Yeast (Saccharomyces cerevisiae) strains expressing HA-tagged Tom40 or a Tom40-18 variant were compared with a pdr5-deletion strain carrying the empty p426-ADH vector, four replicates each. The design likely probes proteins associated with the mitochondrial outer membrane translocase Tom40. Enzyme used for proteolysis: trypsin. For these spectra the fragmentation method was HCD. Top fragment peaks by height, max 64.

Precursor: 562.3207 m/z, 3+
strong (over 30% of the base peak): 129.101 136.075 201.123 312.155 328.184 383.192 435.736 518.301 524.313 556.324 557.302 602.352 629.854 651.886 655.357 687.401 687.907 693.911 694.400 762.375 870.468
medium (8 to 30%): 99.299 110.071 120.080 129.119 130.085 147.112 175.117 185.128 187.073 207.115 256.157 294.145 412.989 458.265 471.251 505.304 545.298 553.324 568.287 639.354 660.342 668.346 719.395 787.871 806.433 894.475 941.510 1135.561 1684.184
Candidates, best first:
1) (-17.03)-QTVAVGVIKSVDKTEK [0.99]
PTMs: cyclisation to pyroglutamate on the N-terminus
Formula: C74H129N19O25
Calculated mass: 1683.9407 Da
Precursor error: -0.3 ppm
Order not shown by the fragments: Q1-V3, G6-V7, I8-K9, V11-D12, K13-E15
Peaks accounted for: parent-H2O^3+ at 556.32 | y11^2+ at 602.35 | y1-H2O at 129.10 | y13^2+ M+1 at 687.91 | b4 at 383.19 | y13^2+ at 687.40 | y12^2+ at 651.89 | b3 at 312.16 | y9^2+ at 524.31 | b3-H2O at 294.15 | y1 at 147.11 | y6 at 719.40 | y7 at 806.43 | y4 at 505.30 | y1-NH3 at 130.09